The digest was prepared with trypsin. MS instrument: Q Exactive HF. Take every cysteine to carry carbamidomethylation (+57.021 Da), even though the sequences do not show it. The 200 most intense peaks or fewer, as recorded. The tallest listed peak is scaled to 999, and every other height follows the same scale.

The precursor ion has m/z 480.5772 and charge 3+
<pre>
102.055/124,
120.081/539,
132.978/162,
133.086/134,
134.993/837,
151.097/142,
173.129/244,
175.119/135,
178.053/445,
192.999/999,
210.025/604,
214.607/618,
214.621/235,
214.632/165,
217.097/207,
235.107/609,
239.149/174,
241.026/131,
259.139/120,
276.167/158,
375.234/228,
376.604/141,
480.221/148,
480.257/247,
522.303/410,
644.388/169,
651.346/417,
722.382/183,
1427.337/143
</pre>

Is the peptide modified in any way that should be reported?
No, there is none to report.

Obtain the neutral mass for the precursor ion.
Subtract 1.00728 from the m/z and multiply the result by 3: 1438.710 Da.

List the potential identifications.
DFTVASPAEFVTR
Chance of being right: 99%
Also possible: none

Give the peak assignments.
immonium E (102.055), immonium F (120.081), y1 (175.119), a2 (235.107), y2-17 (259.139), y2 (276.167), y3 (375.234), y4 (522.303), y5 (651.346), y6 (722.382)

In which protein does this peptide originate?
Acetyl-CoA carboxylase 1 (Acaca, Q5SWU9), residues 98 to 110 (shared; other genes: 1).

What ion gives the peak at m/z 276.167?
m/z 276.167 is due to y2, that is, the last 2 residues (TR), charge 1+.